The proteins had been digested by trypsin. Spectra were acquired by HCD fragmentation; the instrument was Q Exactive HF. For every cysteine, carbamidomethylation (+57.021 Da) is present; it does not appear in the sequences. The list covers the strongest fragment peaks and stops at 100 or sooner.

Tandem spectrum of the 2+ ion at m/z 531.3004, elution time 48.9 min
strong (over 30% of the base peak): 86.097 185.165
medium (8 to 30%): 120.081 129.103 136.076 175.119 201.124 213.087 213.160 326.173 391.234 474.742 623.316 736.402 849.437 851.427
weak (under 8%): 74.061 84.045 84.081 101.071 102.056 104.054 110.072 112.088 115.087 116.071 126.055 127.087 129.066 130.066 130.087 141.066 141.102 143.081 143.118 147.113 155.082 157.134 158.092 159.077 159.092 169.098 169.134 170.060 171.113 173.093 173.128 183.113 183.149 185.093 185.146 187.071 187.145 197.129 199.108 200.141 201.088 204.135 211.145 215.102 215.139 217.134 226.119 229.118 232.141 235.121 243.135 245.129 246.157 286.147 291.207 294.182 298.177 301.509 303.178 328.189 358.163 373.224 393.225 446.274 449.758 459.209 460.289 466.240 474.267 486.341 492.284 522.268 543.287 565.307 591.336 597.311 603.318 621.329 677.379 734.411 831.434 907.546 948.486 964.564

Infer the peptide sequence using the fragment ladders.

In neutral form, the 2+ precursor at m/z 531.3004 has a mass of 1060.586 Da.

y series, C-terminal residue first, counted from water plus a proton (19.018):
y1 147.113: +128.095 = K
y2 294.182: +147.069 = F
y3 391.234: +97.052 = P
y4 492.284: +101.050 = T
y5 621.329: +129.045 = E
y6 734.411: +113.082 = L/I
y7 849.437: +115.026 = D
Final y -> MH+: 212.16 = a mass that would fit L/I + V

The b ions, taken from the N-terminus, build up from a proton (1.007):
b2 213.160: +212.153 = a mass that would fit L/I + V
b3 328.189: +115.029 = D

So far the sequence reads (212.153 Da)DLETPFK, with masses in place of the unread parts. L = Leu or Ile.

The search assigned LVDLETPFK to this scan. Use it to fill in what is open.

LV accounts for the 212.153 gap (calc. 212.152).
Total: 1060.580 Da calculated, 1060.586 Da from the precursor.

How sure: 0.99
Peak assignments:
immonium T 74.061
immonium E-18 84.045
immonium K-17 84.081
immonium L/I 86.097
immonium E 102.056
immonium F 120.081
y_1-18 129.103
y_1-17 130.087
y_1 147.113
internal TP-28 171.113
a_2 185.165
internal TP 199.108
internal DL-28 201.124
b_2 213.160
internal VD 215.102
internal LE-28 215.139
internal PF-28 217.134
internal DL 229.118
internal LE 243.135
internal PF 245.129
y_2 294.182
b_3 328.189
internal DLE 358.163
y_3-18 373.224
y_3 391.234
internal DLET 459.209
y_8-17^2 466.240
y_4-18 474.267
y_4 492.284
y_5-18 603.318
y_5 621.329
y_6 734.411
y_7-18 831.434
y_7 849.437
Probable second peptide in the scan: LPDITEFAR (2+), giving y_1 175.119, b_2 211.145, y_2 246.157, b_3 326.173, y_3 393.225, y_4 522.268, y_5 623.316, y_6 736.402, y_7 851.427, y_8 948.486